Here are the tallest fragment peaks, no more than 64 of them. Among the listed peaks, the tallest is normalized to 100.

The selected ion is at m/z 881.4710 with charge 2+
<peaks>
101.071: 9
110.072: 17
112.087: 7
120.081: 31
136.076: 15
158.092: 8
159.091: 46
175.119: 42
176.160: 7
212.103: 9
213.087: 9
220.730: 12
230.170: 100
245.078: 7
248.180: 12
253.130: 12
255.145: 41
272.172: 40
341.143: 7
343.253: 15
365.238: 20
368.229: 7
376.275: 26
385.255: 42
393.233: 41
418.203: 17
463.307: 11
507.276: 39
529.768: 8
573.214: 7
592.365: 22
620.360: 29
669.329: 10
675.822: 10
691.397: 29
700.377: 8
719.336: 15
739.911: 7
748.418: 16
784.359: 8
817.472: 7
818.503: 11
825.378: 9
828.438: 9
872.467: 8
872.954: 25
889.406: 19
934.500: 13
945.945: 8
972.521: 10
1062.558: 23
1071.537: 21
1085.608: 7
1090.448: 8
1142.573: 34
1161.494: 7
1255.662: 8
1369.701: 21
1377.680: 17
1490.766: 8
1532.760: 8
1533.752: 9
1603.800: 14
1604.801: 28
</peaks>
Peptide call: (tmt)-YNIAGWQWELPR - 99%
Modifications: a TMT 6/10/11-plex tag on the N-terminus
Intensity explained: 65%
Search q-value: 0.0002
Observed mass: 1760.927 Da
Stretches of unproven order: W8-E9
What each peak is: 175.119: y1 +R, 272.172: y2 +P, 385.255: y3 +L, 700.377: y5 +WE, 828.438: y6 +Q, 1071.537: y8 +GW, 1142.573: y9 +A, 1255.662: y10 +I, 1369.701: y11 +N, 393.233: b1 +(tmt)-Y, 507.276: b2 +N, 620.360: b3 +I, 691.397: b4 +A, 748.418: b5 +G, 934.500: b6 +W, 1062.558: b7 +Q, 1377.680: b9 +WE, 1490.766: b10 +L, 158.092: y1-NH3, 255.145: y2-NH3, 368.229: y3-NH3, 365.238: a1, 592.365: a3, 872.467: prec-H2O^2, 872.954: prec-NH3^2, 101.071: immonium Q, 112.087: immonium R-NH3, 136.076: immonium Y, 159.091: immonium W, 230.170: intact tag

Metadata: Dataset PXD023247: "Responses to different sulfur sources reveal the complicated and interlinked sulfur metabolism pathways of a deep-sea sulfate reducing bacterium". The sample comes from Oceanidesulfovibrio marinus. Recorded for this sample: run type: fraction series; strain: CS1; material: cells. The digestion used trypsin. MS2 spectra: HCD, acquired on Q Exactive Plus.